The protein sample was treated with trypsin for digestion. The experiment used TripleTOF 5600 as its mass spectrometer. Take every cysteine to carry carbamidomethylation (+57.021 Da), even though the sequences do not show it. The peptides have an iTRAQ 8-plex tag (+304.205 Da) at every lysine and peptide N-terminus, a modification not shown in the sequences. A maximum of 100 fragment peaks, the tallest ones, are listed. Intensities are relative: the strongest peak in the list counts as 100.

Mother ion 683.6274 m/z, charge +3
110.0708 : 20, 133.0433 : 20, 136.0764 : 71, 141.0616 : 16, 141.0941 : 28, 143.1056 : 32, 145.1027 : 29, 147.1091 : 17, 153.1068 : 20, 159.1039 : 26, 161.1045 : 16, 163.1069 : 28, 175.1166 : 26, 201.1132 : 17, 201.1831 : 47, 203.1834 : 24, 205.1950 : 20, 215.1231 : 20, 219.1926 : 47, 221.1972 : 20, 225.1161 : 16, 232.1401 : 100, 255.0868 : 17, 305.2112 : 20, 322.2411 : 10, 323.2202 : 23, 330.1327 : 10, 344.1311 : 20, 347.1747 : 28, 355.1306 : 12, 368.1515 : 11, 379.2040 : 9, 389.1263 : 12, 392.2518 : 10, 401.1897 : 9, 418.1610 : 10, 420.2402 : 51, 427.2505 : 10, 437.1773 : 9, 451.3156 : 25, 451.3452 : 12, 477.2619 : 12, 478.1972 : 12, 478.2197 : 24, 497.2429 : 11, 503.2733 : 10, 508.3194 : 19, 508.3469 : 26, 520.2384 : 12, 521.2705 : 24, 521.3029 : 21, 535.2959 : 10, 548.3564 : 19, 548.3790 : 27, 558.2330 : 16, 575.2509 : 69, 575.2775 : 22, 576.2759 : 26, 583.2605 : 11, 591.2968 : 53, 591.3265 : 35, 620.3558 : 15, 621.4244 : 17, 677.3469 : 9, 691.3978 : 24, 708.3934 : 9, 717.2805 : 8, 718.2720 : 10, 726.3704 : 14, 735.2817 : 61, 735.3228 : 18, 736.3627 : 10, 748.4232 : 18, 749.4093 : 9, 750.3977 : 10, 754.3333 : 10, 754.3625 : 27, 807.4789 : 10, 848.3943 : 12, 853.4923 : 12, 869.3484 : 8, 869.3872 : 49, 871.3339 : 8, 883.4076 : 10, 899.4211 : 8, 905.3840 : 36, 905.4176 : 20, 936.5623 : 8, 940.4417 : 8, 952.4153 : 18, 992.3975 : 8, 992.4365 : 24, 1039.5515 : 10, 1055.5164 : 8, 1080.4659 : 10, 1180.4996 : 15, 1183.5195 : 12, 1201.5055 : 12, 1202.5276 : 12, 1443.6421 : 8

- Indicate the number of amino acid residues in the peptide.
  Length: 16 residues.

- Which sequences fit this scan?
  N(deam)GNYDTSSGLCPMDGR
Posterior probability: 99%

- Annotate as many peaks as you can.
  133.0433  C(cam) immonium
136.0764  Y immonium
175.1166  y1
232.1401  y2
305.2112  intact tag
330.1327  y3-NH3
368.1515  y6 2+
389.1263  internal CPM
392.2518  a1
420.2402  b1
477.2619  b2
478.1972  y4
558.2330  y5-NH3
575.2509  y5
591.2968  b3
717.2805  y6-H2O
718.2720  y6-NH3
726.3704  a4
735.2817  y6
736.3627  b4-H2O
754.3625  b4
869.3872  b5
905.3840  y8
952.4153  b6-H2O
992.4365  y9
1180.4996  y11
1183.5195  b9-H2O
1201.5055  b9

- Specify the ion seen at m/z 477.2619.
  mz=477.2619; ion=b2; description=the first 2 residues (NG), charge 1+

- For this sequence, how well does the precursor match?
  A theoretical m/z of 683.6367 puts the error at -13.6 ppm.

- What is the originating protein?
  DUF7705 domain-containing protein (Ahy_B06g080789, A0A444YJ11), residues 167 to 182 (not unique: other genes encoding it, 1).

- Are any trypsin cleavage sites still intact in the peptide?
  Zero.